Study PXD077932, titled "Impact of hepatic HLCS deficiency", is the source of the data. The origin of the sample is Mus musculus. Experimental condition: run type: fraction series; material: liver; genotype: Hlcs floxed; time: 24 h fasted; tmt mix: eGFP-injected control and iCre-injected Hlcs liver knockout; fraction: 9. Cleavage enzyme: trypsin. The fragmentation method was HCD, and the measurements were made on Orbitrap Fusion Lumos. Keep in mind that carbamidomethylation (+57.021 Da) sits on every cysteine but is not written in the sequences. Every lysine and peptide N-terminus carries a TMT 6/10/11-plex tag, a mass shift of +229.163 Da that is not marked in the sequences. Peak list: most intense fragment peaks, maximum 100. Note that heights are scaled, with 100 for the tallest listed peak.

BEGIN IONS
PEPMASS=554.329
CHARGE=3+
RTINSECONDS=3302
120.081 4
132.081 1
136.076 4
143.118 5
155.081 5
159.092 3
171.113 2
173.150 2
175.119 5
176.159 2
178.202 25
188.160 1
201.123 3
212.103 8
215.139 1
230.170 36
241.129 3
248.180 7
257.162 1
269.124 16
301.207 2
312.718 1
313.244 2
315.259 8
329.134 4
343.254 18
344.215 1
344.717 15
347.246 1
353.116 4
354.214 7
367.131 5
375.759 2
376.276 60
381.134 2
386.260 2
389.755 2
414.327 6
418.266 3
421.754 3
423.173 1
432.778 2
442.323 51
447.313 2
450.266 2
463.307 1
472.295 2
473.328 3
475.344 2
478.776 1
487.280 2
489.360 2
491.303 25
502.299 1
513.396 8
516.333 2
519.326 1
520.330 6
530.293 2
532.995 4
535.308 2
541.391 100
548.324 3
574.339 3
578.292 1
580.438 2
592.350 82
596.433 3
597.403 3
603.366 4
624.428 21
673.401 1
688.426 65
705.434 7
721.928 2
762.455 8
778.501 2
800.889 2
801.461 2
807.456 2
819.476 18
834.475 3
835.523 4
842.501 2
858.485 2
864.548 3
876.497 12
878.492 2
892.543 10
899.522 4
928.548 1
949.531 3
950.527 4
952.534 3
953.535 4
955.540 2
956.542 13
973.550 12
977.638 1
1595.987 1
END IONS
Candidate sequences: {"IVVM(+15.99)PGGGITDK": "99%"}
Formula: C68[13C]8H131N15[15N]2O21S | Monoisotopic mass: 1659.9635 Da | Bond coverage: 11 of 11 | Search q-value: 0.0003 | Source protein: Copper homeostasis protein cutC homolog (Cutc, Q9D8X1) | Protein's organism: Mus musculus | Neutral mass: 1659.965 Da
Peak assignments: 541.391 b3+, 592.350 y3+, 688.426 b4+, 376.276 y1+, 442.323 b2+, 230.170 intact tag, 491.303 y2+, 624.428 b4-CH4SO+, 343.254 b1+, 819.476 y6+, 269.124 internal PGGG, 956.542 b8+, 973.550 y8+, 876.497 y7+, 892.543 b8-CH4SO+, 212.103 internal PGG, 762.455 y5+, 513.396 a3+, 315.259 a1+, 705.434 y4+, 414.327 a2+, 155.081 internal PG, 143.118 internal GI-CO, 532.995 parent-CH4SO+++, 835.523 b7-CH4SO+, 899.522 b7+, 548.324 parent-H2O+++, 574.339 y3-H2O+, 955.540 y8-H2O+, 778.501 b6-CH4SO+, 487.280 y8++, 801.461 y6-H2O+, 858.485 y7-H2O+, 842.501 b6+, 171.113 internal GI, 928.548 a8+, 215.139 internal IT, 344.215 y4-H2O++